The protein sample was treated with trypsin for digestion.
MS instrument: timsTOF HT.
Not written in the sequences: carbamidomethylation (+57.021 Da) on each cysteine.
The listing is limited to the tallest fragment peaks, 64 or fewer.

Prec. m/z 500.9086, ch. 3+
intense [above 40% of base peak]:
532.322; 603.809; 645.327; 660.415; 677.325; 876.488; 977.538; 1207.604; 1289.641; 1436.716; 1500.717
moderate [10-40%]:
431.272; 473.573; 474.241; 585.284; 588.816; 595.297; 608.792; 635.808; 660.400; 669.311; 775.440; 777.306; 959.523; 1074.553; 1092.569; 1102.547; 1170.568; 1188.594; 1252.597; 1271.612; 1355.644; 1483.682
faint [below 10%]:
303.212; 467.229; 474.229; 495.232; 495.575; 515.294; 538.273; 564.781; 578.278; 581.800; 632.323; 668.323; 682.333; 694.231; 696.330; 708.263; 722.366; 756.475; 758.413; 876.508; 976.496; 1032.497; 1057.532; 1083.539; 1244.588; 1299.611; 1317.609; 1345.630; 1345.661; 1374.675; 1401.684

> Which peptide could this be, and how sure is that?
- FM[Oxidation]NDTTDKTQKR [99%]

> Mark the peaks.
- 303.212: y2
- 431.272: y3
- 495.232: precursor-NH3³⁺
- 515.294: y4-NH3
- 532.322: y4
- 538.273: y9-NH3²⁺
- 595.297: y10-NH3²⁺
- 603.809: y10²⁺
- 645.327: y11-CH4SO²⁺
- 660.415: y5
- 668.323: y11-H2O²⁺
- 677.325: y11²⁺
- 708.263: b6-H2O
- 758.413: y6-NH3
- 775.440: y6
- 777.306: b7-CH4SO
- 876.488: y7
- 959.523: y8-H2O
- 977.538: y8
- 1074.553: y9-H2O
- 1092.569: y9
- 1188.594: y10-H2O
- 1289.641: y11-CH4SO
- 1500.717: precursor

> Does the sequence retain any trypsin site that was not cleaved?
n = 2; after K8 and K11.

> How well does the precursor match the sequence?
m/z calculated: 500.9086. Resulting error: +0.1 ppm.

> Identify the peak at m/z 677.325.
Identity of m/z 677.325: y11²⁺ - the last 11 residues (MNDTTDKTQKR), charge 2+.

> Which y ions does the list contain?
y2, y3, y4, y5, y6, y7, y8, y9, y10 and y11.